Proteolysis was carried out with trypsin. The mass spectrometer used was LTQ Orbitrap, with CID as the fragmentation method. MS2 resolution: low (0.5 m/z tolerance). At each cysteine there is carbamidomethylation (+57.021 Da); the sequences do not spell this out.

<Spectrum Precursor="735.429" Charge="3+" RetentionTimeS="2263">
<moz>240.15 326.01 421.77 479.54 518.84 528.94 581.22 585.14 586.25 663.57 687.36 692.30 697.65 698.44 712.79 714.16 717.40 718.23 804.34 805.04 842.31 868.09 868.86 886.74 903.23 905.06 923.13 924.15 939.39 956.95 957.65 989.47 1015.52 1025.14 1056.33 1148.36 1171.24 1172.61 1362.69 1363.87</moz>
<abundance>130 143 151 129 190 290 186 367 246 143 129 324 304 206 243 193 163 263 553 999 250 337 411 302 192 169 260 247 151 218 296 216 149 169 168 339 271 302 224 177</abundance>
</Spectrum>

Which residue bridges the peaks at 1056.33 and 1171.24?
The gap is 114.91, which matches aspartate (D), residue mass 115.03.

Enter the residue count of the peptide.
The peptide has 19 residues.

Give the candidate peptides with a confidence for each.
(+42.01)-AINQKPLLLDVDEKPEVLK - 99%

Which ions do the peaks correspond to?
m/z 421.77: y7^2+
m/z 528.94: y9^2+
m/z 585.14: y5
m/z 697.65: y18^3+
m/z 804.34: y14^2+
m/z 842.31: y7
m/z 868.86: y15^2+
m/z 903.23: b8-NH3
m/z 939.39: y8-H2O
m/z 989.47: y17^2+
m/z 1015.52: b9-H2O
m/z 1056.33: y9
m/z 1148.36: b10
m/z 1171.24: y10
m/z 1362.69: b12
m/z 1363.87: b12 isotope

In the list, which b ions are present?
b10 and b12.

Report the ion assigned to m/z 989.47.
The peak at m/z 989.47 is assigned to y17^2+, which represents the last 17 residues (NQKPLLLDVDEKPEVLK), charge 2+.

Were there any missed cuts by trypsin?
Missed sites: 0.